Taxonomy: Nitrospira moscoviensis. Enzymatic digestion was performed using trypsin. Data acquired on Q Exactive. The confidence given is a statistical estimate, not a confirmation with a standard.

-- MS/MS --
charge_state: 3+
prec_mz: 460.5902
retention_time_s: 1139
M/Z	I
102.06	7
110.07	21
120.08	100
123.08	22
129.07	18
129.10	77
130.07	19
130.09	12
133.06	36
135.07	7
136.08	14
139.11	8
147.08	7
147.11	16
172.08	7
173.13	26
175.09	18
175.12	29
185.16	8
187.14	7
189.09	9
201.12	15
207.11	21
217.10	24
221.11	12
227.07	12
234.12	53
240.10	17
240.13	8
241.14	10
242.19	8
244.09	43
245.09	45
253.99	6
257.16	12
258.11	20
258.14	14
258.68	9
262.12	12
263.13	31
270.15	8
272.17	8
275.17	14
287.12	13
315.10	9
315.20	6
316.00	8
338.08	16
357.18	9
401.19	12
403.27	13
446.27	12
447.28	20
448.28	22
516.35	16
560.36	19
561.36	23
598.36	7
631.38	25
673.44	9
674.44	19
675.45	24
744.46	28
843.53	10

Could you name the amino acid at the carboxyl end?
K = lysine.

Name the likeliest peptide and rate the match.
NFSSTVIDLKQK - 99%

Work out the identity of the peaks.
120.08 (immonium F); 129.10 (y1-H2O); 130.09 (y1-NH3); 147.11 (y1); 234.12 (a2); 245.09 (b2-NH3); 257.16 (y2-H2O); 258.14 (y2-NH3); 258.68 (y4²⁺); 262.12 (b2); 275.17 (y2); 403.27 (y3); 516.35 (y4); 631.38 (y5); 744.46 (y6); 843.53 (y7)

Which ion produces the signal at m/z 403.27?
The signal at m/z 403.27 corresponds to y3, namely the last 3 residues (KQK), charge 1+.

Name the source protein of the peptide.
Protein-export membrane protein SecG (secG, A0A0K2G8Z0), residues 78 to 89.

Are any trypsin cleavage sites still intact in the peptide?
Missed sites: 1, after K10.

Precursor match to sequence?
m/z calculated: 460.5892. Resulting error: +2.3 ppm.